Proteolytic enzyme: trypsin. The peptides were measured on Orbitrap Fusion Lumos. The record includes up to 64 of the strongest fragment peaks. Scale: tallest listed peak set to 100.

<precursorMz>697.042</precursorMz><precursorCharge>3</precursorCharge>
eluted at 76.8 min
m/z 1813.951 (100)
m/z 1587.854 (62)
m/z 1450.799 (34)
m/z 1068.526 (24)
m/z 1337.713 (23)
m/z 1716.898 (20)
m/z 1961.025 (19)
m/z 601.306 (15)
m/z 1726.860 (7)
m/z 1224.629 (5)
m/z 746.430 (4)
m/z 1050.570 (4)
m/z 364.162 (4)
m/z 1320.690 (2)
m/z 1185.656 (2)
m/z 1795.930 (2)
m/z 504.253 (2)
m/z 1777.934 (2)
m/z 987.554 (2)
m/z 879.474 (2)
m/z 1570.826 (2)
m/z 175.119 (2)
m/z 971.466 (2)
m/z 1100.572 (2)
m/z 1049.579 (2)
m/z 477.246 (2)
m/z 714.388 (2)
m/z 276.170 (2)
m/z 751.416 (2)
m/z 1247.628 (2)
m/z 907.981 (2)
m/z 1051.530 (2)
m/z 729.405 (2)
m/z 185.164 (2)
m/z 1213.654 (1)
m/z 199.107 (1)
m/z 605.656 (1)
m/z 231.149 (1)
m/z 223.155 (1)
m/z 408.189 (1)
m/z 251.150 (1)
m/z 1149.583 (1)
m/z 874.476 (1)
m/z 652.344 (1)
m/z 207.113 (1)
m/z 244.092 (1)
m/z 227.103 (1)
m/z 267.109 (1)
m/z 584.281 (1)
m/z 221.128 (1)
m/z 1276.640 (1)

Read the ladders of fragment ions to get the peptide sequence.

The 3+ precursor at m/z 697.042 corresponds to a neutral mass of 2088.104 Da.

The y series is read from the C-terminus and starts from water plus a proton (19.018):
y1 175.119: +156.101 = R
y 504.253: +329.134 = an unread stretch
y 601.306: +97.053 = P
y 714.388: +113.082 = L/I
y 971.466: +257.078 = a gap that may be C(+57.02) + P (this step gives no order)
y 1068.526: +97.060 = P
y 1224.629: +156.103 = R
y 1337.713: +113.084 = L/I
y 1450.799: +113.086 = L/I
y 1587.854: +137.055 = H
y 1716.898: +129.044 = E
y 1813.951: +97.053 = P
y 1961.025: +147.074 = F
Whole peptide (MH+) minus the last y ion: 128.09 = K

The steps fix KFPEHLLRP<257.078>LP<329.134>R, where a mass stands for residues that they leave open. Mass does not tell L from I, so L stands for either.

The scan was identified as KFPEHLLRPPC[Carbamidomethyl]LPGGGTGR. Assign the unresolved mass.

The gap of 257.078 is PC[Carbamidomethyl], calculated 257.083.
The gap of 329.134 is GGGTG, calculated 329.134.
The whole peptide comes to 2088.105 Da, against 2088.104 measured.

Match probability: 0.99
Peaks accounted for: 175.119 (y1), 199.107 (int. PE-CO), 223.155 (int. HL-CO), 227.103 (int. PE), 251.150 (int. HL), 267.109 (int. EH), 276.170 (b2), 364.162 (int. PEH), 477.246 (int. PEHL), 504.253 (y6), 584.281 (y7-NH3), 601.306 (y7), 714.388 (y8), 746.430 (int. PEHLLR), 971.466 (y10), 1068.526 (y11), 1224.629 (y12), 1320.690 (y13-NH3), 1337.713 (y13), 1450.799 (y14), 1570.826 (y15-NH3), 1587.854 (y15), 1716.898 (y16), 1795.930 (y17-H2O), 1813.951 (y17), 1961.025 (y18)